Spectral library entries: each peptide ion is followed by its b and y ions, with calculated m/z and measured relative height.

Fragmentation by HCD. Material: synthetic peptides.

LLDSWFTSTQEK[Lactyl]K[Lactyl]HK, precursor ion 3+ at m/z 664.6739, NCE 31
<peaks>
147.1128  100 <y1>
227.1754  55 <b2>
284.1717  47 <y2>
429.2344  18 <b4>
484.2878  60 <y3>
521.7800  14 <y7²⁺>
565.2960  41 <y8²⁺>
615.8199  17 <y9²⁺>
684.4039  30 <y4>
689.3541  77 <y10²⁺>
782.3937  12 <y11²⁺>
813.4465  21 <y5>
825.9097  25 <y12²⁺>
863.4298  8 <b7>
883.4232  66 <y13²⁺>
923.4545  11 <b14²⁺>
939.9653  33 <y14²⁺>
1042.5527  17 <y7>
1051.5095  2 <b9>
1129.5847  54 <y8>
1230.6324  78 <y9>
1377.7009  12 <y10>
</peaks>

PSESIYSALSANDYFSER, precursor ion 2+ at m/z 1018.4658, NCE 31
<peaks>
175.1190  31 <y1>
185.0921  32 <b2>
314.1347  43 <b3>
401.1667  67 <b4>
514.2507  20 <b5>
538.2620  3 <y4>
601.2778  39 <y10²⁺>
677.3141  23 <b6>
701.3253  29 <y5>
764.3461  8 <b7>
816.3522  3 <y6>
818.3861  2 <y14²⁺>
835.3832  25 <b8>
926.4234  2 <y16²⁺>
930.3952  23 <y7>
948.4673  9 <b9>
1001.4323  25 <y8>
1035.4993  5 <b10>
1088.4644  62 <y9>
1106.5364  1 <b11>
1201.5483  51 <y10>
1272.5854  41 <y11>
1335.6063  2 <b13>
1359.6176  100 <y12>
1522.6809  89 <y13>
1635.7649  6 <y14>
1722.7970  7 <y15>
</peaks>

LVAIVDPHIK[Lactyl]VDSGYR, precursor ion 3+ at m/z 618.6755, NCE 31
<peaks>
175.1190  8 <y1>
213.1598  42 <b2>
284.1969  22 <b3>
299.1350  1 <y5²⁺>
338.1823  1 <y2>
395.2037  1 <y3>
397.2809  4 <b4>
482.2358  20 <y4>
496.3493  1 <b5>
505.2693  1 <y8²⁺>
573.7988  16 <y9²⁺>
597.2627  5 <y5>
622.3251  100 <y10²⁺>
679.8386  8 <y11²⁺>
696.3311  6 <y6>
729.3728  10 <y12²⁺>
785.9149  7 <y13²⁺>
821.4334  35 <y14²⁺>
870.9676  2 <y15²⁺>
896.4472  18 <y7>
1009.5313  18 <y8>
1146.5902  3 <y9>
1243.6429  12 <y10>
1358.6699  5 <y11>
1457.7383  1 <y12>
</peaks>